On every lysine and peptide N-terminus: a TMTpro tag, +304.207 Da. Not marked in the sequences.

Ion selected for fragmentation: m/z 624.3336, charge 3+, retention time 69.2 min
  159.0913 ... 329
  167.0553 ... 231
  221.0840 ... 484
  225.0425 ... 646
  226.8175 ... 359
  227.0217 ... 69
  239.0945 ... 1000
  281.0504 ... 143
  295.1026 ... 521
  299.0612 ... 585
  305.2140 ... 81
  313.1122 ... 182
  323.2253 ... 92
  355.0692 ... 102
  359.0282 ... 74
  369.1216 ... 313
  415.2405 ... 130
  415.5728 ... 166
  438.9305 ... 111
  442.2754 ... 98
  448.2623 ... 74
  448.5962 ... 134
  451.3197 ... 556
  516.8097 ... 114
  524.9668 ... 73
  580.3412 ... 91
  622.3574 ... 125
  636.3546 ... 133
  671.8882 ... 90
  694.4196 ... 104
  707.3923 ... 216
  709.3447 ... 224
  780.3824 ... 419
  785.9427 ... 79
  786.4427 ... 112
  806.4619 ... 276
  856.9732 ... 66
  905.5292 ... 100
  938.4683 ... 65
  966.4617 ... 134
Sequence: AW[+31.9898]DAWVVAGHAPVR
Confidence: fairly confident, 85%
Alternatives: none found
Formula: C80[13C]7H128N22[15N]2O22; Mass error: -1.1 ppm; Matched intensity: 23%; Bond coverage: 7 of 13; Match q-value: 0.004; Observed mass: 1869.979 Da
Fragment annotation: 442.2754 y4, 636.3546 y6, 707.3923 y7, 806.4619 y8, 905.5292 y9, 709.3447 b3, 780.3824 b4, 966.4617 b5, 938.4683 a5, 159.0913 W immonium, 305.2140 cleaved tag

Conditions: The proteins were cleaved with trypsin. The measurements were made on Orbitrap Fusion Lumos.